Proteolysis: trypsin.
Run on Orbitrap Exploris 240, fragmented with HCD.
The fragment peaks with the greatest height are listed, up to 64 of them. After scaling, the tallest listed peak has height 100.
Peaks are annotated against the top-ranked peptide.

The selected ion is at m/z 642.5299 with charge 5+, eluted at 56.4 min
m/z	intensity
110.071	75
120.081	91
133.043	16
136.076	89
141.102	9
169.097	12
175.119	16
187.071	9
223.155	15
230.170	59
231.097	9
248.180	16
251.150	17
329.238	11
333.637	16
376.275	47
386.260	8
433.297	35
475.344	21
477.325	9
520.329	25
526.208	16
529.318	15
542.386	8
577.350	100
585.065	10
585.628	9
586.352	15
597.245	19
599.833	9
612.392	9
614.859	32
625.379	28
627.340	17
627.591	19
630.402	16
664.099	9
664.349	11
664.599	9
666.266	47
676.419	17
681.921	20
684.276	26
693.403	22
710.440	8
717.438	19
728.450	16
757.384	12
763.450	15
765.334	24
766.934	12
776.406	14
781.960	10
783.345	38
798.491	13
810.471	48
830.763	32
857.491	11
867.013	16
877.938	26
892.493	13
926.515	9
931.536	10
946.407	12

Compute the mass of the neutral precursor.
With 1.00728 as the proton mass, (m/z − 1.00728) × 5 = 3207.613 Da.

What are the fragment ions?
376.28 -> y1; 433.30 -> y2; 520.33 -> y3; 577.35 -> y4; 676.42 -> y5; 763.45 -> y6; 892.49 -> y7; 625.38 -> y8²⁺; 681.92 -> y9²⁺; 717.44 -> y10²⁺; 781.96 -> y11²⁺; 810.47 -> y12²⁺; 867.01 -> y13²⁺; 931.54 -> y14²⁺; 251.15 -> b2; 526.21 -> b4; 597.25 -> b5; 684.28 -> b6; 783.35 -> b7; 946.41 -> b8; 666.27 -> b6-H2O; 333.64 -> b6-H2O²⁺; 765.33 -> b7-H2O; 223.16 -> a2; 187.07 -> int(GE); 231.10 -> int(ET); 542.39 -> int(ALK[TMT6plex]); 110.07 -> H immonium; 133.04 -> C(cam) immonium; 136.08 -> Y immonium; 230.17 -> whole tag

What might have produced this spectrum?
HIDC[Carbamidomethyl]ASVYGNETEIGEALK[TMT6plex]ESVGSGK[TMT6plex] (confidence 0.99)

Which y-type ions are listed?
y1, y2, y3, y4, y5, y6, y7, y8, y9, y10, y11, y12, y13 and y14.

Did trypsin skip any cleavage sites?
Yes; the enzyme missed 1, after K19.

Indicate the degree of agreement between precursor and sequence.
Error in ppm: +0.2 (calculated m/z 642.5297).

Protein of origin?
Aldo-keto reductase family 1 member A1 (Akr1a1, Q9JII6), residues 43 to 68; number of other genes with the same peptide: 1.